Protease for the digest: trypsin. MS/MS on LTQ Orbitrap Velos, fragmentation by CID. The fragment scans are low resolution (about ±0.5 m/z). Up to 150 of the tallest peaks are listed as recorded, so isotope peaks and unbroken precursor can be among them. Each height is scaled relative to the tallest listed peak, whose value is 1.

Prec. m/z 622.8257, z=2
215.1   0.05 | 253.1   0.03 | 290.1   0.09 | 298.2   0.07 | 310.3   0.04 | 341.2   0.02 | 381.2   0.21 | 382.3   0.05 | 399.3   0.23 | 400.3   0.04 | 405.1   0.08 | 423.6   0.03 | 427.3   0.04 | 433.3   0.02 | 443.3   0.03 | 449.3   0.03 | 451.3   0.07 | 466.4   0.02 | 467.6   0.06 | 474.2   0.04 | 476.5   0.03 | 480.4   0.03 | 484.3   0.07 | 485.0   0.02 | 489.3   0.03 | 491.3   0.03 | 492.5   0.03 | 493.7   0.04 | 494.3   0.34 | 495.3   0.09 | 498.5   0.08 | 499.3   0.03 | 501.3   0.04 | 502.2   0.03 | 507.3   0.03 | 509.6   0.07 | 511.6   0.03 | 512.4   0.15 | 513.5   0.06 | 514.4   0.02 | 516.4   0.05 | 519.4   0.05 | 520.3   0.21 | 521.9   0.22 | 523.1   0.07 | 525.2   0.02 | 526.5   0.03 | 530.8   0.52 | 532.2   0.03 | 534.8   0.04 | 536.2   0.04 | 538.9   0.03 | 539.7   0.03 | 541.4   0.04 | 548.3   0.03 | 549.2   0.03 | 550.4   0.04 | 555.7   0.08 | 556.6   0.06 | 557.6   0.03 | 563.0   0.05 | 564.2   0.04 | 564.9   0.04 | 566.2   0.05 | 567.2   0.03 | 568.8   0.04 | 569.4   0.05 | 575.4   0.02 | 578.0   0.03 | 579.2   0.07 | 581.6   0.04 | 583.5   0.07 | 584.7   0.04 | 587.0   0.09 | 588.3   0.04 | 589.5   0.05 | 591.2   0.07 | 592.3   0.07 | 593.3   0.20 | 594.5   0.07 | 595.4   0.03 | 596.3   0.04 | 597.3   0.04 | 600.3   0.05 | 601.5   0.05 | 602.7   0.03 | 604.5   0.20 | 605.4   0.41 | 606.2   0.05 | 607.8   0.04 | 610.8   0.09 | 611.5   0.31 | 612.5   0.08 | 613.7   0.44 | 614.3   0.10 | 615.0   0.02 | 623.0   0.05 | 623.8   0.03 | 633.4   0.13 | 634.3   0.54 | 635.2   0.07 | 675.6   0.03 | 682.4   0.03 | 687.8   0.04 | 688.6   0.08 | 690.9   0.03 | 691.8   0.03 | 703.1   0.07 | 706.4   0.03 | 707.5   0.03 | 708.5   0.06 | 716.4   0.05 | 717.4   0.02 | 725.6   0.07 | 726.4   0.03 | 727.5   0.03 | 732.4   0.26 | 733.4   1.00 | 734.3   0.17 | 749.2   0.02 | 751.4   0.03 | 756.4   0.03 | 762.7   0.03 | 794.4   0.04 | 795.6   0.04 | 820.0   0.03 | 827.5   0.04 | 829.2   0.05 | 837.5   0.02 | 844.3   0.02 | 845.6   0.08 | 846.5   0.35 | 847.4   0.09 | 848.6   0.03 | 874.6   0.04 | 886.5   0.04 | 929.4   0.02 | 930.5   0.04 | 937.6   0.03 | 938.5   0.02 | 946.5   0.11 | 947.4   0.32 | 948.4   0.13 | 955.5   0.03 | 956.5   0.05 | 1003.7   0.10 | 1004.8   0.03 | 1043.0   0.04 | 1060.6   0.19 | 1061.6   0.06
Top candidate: AILTLVNN[Deamidated]DDR (fairly confident) or AILTLVN[Deamidated]NDDR (doubtful)
Mods: deamidation on N8
Elemental formula: C52H89N15O20
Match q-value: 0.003
Stretches of unproven order: A1-I2, D10-R11
What each peak is, taking the likeliest candidate: 290.1 y(2)+, 405.1 y(3)+, 520.3 y(4)+, 634.3 y(5)+, 733.4 y(6)+, 846.5 y(7)+, 947.4 y(8)+, 1060.6 y(9)+, 530.8 y(9)++, 298.2 b(3)+, 399.3 b(4)+, 512.4 b(5)+, 611.5 b(6)+, 725.6 b(7)+, 955.5 b(9)+, 929.4 y(8)-H2O+, 521.9 y(9)-H2O++, 381.2 b(4)-H2O+, 494.3 b(5)-H2O+, 707.5 b(7)-H2O+, 937.6 b(9)-H2O+, 613.7 prec-H2O++, 382.3 b(4)-H2O+ isotope, 400.3 b(4)+ isotope, 495.3 b(5)-H2O+ isotope, 513.5 b(5)+ isotope, 612.5 b(6)+ isotope, 635.2 y(5)+ isotope, 726.4 b(7)+ isotope, 734.3 y(6)+ isotope, 847.4 y(7)+ isotope, 948.4 y(8)+ isotope, 1061.6 y(9)+ isotope